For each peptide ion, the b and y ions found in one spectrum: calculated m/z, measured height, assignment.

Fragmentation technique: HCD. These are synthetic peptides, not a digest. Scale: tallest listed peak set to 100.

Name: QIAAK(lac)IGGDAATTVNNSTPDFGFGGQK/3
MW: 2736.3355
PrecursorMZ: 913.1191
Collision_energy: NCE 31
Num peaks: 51
147.113 7 y1
195.111 1 y4++
242.150 20 b2
275.171 3 y2
292.674 1 b5++
297.156 4 y6++
313.187 14 b3
332.193 8 y3
349.216 1 b6++
377.727 1 b7++
384.224 18 b4
389.214 25 y4
406.237 1 b8++
463.751 7 b9++
476.730 15 y9++
499.269 16 b10++
527.254 6 y10++
534.788 12 b11++
536.283 13 y5
584.340 19 b5
593.304 23 y6
684.813 1 y13++
697.424 15 b6
740.373 23 y7
754.446 2 b7
784.871 1 y15++
799.413 2 b16++
811.467 1 b8
842.929 1 b17++
855.400 8 y8
893.453 1 b18++
906.432 1 y18++
926.494 10 b9
952.452 100 y9
997.531 11 b10
1020.966 1 y21++
1053.500 21 y10
1068.568 7 b11
1140.532 16 y11
1169.616 2 b12
1175.072 1 b23++
1213.085 1 y24++
1254.575 14 y12
1270.664 1 b13
1368.618 19 y13
1369.732 1 b14
1467.686 2 y14
1483.775 1 b15
1568.734 1 y15
1669.782 1 y16
1684.850 1 b17

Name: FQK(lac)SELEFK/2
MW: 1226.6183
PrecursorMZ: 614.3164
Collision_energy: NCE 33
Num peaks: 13
147.113 28 y1
276.134 32 b2
294.181 58 y2
423.224 14 y3
476.250 17 b3
476.753 3 y7++
536.308 21 y4
540.782 3 y8++
665.350 13 y5
692.325 2 b5
752.383 68 y6
952.499 100 y7
1080.557 5 y8

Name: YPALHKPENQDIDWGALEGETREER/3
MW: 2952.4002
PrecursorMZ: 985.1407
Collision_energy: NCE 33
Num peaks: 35
175.119 7 y1
261.123 5 b2
304.162 8 y2
332.160 8 b3
345.680 3 y5++
433.204 1 y3
438.712 6 y7++
445.245 3 b4
582.303 10 b5
623.805 1 y11++
647.315 1 b11++
690.353 2 y5
710.398 13 b6
716.844 29 y12++
761.370 1 b13++
774.358 2 y13++
830.900 13 y14++
876.417 5 y7
888.413 2 y15++
952.443 1 y16++
1009.464 6 y17++
1073.985 2 y18++
1122.512 100 y19++
1186.559 25 y20++
1246.602 4 y11
1255.089 18 y21++
1293.622 2 b11
1311.631 3 y22++
1325.630 1 b23++
1347.149 7 y23++
1390.151 1 b24++
1432.682 11 y12
1521.733 4 b13
1547.708 1 y13
1660.792 2 y14

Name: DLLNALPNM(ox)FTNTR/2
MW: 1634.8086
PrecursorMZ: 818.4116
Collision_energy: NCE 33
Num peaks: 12
175.119 32 y1
229.118 39 b2
342.202 13 b3
491.257 7 y4
498.732 15 y8++
527.282 32 b5
638.326 7 y5
785.361 8 y6
899.404 8 y7
996.457 100 y8
1109.541 15 y9
1294.621 9 y11